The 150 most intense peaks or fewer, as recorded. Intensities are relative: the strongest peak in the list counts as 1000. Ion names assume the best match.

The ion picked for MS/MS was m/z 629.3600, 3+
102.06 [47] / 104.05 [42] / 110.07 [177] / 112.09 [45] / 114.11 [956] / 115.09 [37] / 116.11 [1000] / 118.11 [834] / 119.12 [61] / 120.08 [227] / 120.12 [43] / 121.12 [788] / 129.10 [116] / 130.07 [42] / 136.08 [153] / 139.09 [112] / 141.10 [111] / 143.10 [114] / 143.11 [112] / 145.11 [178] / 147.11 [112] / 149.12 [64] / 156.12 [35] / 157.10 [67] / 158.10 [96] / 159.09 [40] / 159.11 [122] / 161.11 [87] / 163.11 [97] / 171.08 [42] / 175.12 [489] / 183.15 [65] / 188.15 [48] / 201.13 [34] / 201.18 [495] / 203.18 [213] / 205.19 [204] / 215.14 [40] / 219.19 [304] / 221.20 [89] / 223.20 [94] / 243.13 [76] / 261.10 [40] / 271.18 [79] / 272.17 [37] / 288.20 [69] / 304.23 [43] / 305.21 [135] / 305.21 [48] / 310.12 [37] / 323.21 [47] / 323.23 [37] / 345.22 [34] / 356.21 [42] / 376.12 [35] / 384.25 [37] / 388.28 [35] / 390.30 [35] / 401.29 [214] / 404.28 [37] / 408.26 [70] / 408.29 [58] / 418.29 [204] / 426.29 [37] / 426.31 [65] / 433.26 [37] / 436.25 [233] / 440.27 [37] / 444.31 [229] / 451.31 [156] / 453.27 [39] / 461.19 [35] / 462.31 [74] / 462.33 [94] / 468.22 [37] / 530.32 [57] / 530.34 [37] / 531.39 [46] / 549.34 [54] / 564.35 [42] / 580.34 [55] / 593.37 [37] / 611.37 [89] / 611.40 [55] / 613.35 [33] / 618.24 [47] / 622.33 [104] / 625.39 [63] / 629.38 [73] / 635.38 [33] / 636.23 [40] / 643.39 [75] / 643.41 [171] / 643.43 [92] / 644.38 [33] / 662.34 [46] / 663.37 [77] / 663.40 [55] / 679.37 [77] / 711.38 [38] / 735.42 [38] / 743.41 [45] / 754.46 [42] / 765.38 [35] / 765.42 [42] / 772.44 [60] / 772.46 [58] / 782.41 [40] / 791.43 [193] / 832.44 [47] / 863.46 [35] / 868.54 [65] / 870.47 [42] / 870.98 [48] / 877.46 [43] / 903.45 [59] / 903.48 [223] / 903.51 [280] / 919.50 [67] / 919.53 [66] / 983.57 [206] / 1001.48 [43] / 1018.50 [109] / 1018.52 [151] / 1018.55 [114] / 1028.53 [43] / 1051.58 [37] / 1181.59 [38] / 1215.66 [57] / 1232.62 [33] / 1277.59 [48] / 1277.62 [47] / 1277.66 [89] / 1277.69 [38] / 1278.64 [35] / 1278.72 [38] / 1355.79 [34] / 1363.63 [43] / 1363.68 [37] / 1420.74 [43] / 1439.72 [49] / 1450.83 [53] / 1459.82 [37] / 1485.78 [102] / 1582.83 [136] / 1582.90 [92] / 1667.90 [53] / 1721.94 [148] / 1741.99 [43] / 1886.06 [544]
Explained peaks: 175.12 [y1], 288.20 [y2], 401.29 [y3], 530.32 [y4], 643.41 [y5], 772.46 [y6], 903.51 [y7], 1018.52 [y8], 1450.83 [y9], 436.25 [b1], 868.54 [b2], 983.57 [b3], 622.33 [b5 2+], 1485.78 [b7], 743.41 [b7 2+], 158.10 [y1-NH3], 271.18 [y2-NH3], 625.39 [y5-H2O], 791.43 [b8-NH3 2+], 408.26 [a1], 1886.06 [prec], 376.12 [internal-DME], 102.06 [immonium E], 104.05 [immonium M], 305.21 [cleaved tag], 114.11 [reporter], 116.11 [reporter], 118.11 [reporter], 119.12 [reporter], 121.12 [reporter]
Sequence: [+304.2054]-MK[+304.2054]DMELELLR
Chance of being right: 0.99
Modifications: an iTRAQ 8-plex tag on the N-terminus and an iTRAQ 8-plex tag on K2; Molecular formula: C68[13C]14H144N20[15N]2O23S2; Calculated monoisotopic mass: 1885.0626 Da; Explained intensity: 45%; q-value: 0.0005; Protein: Laminin subunit beta 3 (LAMB3, A0ABI7W7U6); Location: 1126-1135; Observed mass: 1885.058 Da; Order not shown by the fragments: none

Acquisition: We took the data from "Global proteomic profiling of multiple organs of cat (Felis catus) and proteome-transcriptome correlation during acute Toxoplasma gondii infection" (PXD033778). The sample was prepared from Felis catus. Recorded for this sample: time: 7 days post-infection. Proteins were subjected to digestion with trypsin. Which instrument? TripleTOF 5600.